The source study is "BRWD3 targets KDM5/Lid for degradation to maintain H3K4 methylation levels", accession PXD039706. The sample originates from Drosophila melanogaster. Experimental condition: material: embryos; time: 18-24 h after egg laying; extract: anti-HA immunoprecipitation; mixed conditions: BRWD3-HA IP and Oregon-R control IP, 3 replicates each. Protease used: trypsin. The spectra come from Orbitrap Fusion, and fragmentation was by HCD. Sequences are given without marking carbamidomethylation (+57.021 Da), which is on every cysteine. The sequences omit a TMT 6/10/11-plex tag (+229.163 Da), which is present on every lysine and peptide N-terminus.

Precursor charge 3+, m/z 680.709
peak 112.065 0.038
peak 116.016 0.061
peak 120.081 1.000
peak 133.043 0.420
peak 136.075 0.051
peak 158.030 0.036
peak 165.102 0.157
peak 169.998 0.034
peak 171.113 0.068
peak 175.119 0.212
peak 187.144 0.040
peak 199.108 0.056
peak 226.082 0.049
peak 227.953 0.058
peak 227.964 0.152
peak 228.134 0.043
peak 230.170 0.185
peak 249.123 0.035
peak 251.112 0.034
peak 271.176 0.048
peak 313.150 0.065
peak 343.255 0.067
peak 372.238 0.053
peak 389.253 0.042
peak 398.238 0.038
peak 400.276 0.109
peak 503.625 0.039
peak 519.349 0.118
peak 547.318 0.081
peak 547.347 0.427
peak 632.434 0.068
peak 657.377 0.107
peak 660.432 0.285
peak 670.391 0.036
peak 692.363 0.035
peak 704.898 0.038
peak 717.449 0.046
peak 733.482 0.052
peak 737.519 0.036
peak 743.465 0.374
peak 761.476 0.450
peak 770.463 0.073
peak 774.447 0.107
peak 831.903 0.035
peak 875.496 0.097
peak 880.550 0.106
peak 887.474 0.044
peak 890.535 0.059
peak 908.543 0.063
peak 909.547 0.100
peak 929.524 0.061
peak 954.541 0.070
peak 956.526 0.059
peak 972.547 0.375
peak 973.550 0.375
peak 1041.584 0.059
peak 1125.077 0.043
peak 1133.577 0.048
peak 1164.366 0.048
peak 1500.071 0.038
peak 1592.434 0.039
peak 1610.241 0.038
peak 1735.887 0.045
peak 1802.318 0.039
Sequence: LGFLTFCPTNLGTTIR, confident
PTMs: only the fixed ones
Molecular formula: C90[13C]4H151N22[15N]O25S
Theoretical neutral mass: 2039.1077 Da
Explained intensity: 75%
Cleavages seen: 12 of 15
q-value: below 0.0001
Source protein: Arginine kinase 1 (Argk1, P48610)
Taxon: Drosophila melanogaster
Neutral mass: 2039.105 Da
Order not shown by the fragments: N10-L11, G12-T13, T14-I15
Explained peaks: immonium F at 120.081, immonium C(cam) at 133.043, internal LG at 171.113, y1 at 175.119, internal PT at 199.108, internal NL at 228.134, whole tag at 230.170, internal TF at 249.123, y2-NH3 at 271.176, internal PTN at 313.150, b1 at 343.255, y3 at 389.253, b2 at 400.276, a3 at 519.349, y5 at 547.318, b3 at 547.347, a4 at 632.434, b4 at 660.432, a5 at 733.482, b5-H2O at 743.465, b5 at 761.476, y7 at 774.447, y8 at 875.496, a6 at 880.550, b6-H2O at 890.535, b6 at 908.543, y9-H2O at 954.541, y9 at 972.547, y9 iso1 at 973.550, b14-NH3 at 1735.887